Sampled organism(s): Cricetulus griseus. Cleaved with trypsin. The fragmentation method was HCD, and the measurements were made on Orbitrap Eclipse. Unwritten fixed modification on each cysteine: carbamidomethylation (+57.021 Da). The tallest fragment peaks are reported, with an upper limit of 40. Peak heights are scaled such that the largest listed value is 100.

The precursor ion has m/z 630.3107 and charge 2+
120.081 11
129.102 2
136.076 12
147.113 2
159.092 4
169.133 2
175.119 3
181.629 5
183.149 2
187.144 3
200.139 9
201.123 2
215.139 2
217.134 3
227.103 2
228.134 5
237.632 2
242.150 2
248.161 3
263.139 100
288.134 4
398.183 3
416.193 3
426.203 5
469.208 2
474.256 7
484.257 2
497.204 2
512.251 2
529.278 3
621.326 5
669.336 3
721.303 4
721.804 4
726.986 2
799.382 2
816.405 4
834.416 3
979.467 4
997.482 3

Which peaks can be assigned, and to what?
y2 +PF = 263.14, y3 +Y = 426.20, b2 +WT = 288.13, b3 +Q = 416.19, b4 +L = 529.28, b7 +GTF = 834.42, b8 +Y = 997.48, b3-H2O = 398.18, b4-NH3 = 512.25, b6-H2O = 669.34, b7-H2O = 816.41, b8-H2O = 979.47, int QL = 242.15, int GTFY = 469.21, imm. F = 120.08, imm. Y = 136.08, imm. W = 159.09

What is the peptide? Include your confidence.
WTQLGTFYPF, 99%